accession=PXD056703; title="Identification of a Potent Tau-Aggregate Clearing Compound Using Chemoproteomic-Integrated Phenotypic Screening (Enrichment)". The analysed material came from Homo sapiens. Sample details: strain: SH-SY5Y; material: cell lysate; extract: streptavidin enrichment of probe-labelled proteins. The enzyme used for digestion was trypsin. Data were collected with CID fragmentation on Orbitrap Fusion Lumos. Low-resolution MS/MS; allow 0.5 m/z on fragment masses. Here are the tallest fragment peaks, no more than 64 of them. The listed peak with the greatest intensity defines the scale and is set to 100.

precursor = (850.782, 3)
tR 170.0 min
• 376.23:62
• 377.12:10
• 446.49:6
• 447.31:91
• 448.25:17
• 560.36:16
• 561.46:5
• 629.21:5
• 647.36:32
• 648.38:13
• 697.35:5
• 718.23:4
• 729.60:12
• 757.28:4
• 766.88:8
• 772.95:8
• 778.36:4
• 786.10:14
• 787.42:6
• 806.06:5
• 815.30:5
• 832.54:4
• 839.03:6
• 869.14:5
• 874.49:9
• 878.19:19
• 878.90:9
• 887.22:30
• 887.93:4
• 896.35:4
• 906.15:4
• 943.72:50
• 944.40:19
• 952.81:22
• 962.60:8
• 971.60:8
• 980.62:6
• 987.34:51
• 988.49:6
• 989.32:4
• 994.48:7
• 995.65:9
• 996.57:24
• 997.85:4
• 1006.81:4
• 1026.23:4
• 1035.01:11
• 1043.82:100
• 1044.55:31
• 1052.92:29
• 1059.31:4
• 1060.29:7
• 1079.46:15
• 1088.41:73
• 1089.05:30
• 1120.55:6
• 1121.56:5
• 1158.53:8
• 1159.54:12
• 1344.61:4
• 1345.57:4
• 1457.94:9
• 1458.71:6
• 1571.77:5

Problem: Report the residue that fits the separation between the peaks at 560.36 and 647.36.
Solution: The spacing comes out at 87.00. That corresponds to serine (S), residue mass 87.03.

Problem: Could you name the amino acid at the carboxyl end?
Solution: It is lysine (K).

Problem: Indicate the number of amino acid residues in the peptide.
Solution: A total of 22 residues.

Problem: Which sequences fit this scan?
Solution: YAPTEAQLNAVDALIDSMSLAK[TMT6plex] (0.99)

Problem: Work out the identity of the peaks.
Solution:
  376.23 y1
  377.12 y1 13C
  447.31 y2
  448.25 y2 13C
  560.36 y3
  561.46 y3 13C
  647.36 y4
  648.38 y4 13C
  729.60 b14^2
  772.95 y13-H2O^2
  778.36 y5
  786.10 b15^2
  839.03 y14^2
  874.49 b8
  878.19 b17-H2O^2
  887.22 b17^2
  943.72 b18-H2O^2
  952.81 b18^2
  962.60 y7-H2O
  980.62 y7
  987.34 b19-H2O^2
  1043.82 b20-H2O^2
  1052.92 b20^2
  1079.46 b21-H2O^2 or b21-NH3^2
  1088.41 b21^2
  1158.53 b11 or y20^2
  1344.61 b13
  1457.94 b14